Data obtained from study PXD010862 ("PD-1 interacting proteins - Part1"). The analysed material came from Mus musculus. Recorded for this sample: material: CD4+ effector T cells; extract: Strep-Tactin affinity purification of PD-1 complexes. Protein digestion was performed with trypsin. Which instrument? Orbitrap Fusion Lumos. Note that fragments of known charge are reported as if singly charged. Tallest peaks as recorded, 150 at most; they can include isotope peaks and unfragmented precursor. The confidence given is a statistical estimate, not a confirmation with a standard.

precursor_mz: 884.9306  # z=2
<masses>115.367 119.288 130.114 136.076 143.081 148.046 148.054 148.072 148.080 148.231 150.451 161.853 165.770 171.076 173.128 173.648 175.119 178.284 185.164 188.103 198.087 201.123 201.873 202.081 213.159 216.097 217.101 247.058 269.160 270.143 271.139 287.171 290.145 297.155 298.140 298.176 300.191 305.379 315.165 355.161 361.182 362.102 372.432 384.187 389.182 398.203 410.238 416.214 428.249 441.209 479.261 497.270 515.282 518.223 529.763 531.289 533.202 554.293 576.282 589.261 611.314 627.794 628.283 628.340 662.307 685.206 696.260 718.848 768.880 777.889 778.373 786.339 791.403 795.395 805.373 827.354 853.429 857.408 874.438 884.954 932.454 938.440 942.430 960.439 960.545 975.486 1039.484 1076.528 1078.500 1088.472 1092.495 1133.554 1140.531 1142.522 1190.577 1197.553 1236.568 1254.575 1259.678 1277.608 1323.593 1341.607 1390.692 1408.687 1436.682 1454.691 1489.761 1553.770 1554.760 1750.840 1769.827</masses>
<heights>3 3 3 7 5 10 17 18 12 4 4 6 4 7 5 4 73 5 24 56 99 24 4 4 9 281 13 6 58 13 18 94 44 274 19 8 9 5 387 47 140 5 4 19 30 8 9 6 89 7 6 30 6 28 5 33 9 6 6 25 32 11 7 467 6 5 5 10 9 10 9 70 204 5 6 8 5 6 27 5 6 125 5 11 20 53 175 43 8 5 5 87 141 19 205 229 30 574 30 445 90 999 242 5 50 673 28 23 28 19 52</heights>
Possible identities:
- NTVLSGGTTM(+15.99)YPGIADR, probability 0.50
- NTVLSGGTTM(+15.99)YPGLADR, probability 0.50
Mass alone cannot separate the I and L versions.
Precursor neutral mass: 1767.847 Da
Fragment ions (top candidate): 136.076 (imm Y), 173.128 (int. TV-CO), 175.119 (y1), 185.164 (int. VL-CO), 188.103 (a2), 198.087 (b2-H2O), 201.123 (int. TV), 202.081 (int. SGG), 213.159 (int. VL), 216.097 (b2), 217.101 (b2 M+1), 287.171 (a3), 290.145 (y2), 297.155 (b3-H2O), 298.140 (b3-NH3), 300.191 (int. VLS), 315.165 (b3), 361.182 (y3), 410.238 (b4-H2O), 428.249 (b4), 497.270 (b5-H2O), 515.282 (b5), 531.289 (y5), 554.293 (b6-H2O), 611.314 (b7-H2O), 627.794 (y12^2), 628.340 (y6), 662.307 (y13-H2O^2), 718.848 (y14-H2O^2), 791.403 (y7), 874.438 (y8-CH4SO), 938.440 (y8), 960.439 (b10-H2O), 975.486 (y9-CH4SO), 1039.484 (y9), 1076.528 (y10-CH4SO), 1133.554 (y11-CH4SO), 1140.531 (y10), 1190.577 (y12-CH4SO), 1197.553 (y11), 1236.568 (y12-H2O), 1254.575 (y12), 1277.608 (y13-CH4SO), 1323.593 (y13-H2O), 1341.607 (y13), 1390.692 (y14-CH4SO), 1408.687 (b14), 1436.682 (y14-H2O), 1454.691 (y14), 1489.761 (y15-CH4SO), 1553.770 (y15), 1554.760 (y15 M+1)